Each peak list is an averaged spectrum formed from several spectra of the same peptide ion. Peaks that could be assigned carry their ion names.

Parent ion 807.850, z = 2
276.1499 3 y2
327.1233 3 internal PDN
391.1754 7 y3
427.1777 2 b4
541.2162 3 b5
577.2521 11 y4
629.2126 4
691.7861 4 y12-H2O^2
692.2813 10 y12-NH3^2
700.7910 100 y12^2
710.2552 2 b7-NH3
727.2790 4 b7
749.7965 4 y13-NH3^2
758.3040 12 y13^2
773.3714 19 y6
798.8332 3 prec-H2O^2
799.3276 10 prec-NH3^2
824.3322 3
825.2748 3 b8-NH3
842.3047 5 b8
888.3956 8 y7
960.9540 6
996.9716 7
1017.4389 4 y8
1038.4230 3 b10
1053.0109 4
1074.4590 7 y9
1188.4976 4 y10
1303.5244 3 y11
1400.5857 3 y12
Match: VDPDNGEDPVWDEK
Certainty: confident, 99%
Alternative assignments: -
Molecular formula: C69H99N17O28 | Calculated monoisotopic mass: 1613.6845 Da | Matched intensity: 91% | Order not fixed by the main ion series: P9-V10, E13-K14

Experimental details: The sample under study is from Zea mays. Fragmented by CID.